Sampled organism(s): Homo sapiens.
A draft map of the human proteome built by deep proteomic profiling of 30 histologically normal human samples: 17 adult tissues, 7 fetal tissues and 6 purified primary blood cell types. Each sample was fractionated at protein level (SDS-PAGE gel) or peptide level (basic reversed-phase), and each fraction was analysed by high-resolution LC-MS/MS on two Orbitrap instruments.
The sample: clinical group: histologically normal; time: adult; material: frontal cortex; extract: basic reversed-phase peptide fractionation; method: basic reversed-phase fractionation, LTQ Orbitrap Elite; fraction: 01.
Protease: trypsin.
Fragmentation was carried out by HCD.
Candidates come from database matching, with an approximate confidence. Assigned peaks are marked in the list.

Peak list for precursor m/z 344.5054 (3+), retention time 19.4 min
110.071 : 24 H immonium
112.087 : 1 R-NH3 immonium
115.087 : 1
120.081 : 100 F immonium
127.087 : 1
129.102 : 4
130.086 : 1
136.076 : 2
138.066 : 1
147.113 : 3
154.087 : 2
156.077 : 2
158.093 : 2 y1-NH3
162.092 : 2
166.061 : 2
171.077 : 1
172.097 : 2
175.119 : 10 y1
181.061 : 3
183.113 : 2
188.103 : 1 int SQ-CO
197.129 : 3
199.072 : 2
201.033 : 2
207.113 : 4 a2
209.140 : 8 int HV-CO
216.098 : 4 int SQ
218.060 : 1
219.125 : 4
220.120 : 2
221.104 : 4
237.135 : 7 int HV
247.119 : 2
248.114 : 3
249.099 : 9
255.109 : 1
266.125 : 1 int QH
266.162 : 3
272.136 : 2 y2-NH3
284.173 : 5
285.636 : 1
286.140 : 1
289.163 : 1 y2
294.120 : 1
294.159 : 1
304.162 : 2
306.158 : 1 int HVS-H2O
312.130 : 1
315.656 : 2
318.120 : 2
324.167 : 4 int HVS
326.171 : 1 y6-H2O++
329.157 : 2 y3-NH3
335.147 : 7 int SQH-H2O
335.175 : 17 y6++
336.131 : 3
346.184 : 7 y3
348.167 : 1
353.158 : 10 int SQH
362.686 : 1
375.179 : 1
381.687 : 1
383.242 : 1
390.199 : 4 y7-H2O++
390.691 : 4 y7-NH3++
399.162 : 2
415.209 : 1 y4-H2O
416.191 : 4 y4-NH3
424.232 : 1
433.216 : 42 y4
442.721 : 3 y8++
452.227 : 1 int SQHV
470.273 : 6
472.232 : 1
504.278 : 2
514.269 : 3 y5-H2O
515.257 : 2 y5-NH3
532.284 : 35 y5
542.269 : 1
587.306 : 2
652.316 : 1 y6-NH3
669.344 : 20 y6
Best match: FSQHVSGNR
Probability correct: 99%
Runners-up: n/a
Modified residues: none
Formula: C43H66N16O14
Mass error: -0.1 ppm
Protein match: MAP kinase-activating death domain protein (MADD, Q8WXG6)
Protein positions: 796-804
Precursor neutral mass: 1030.494 Da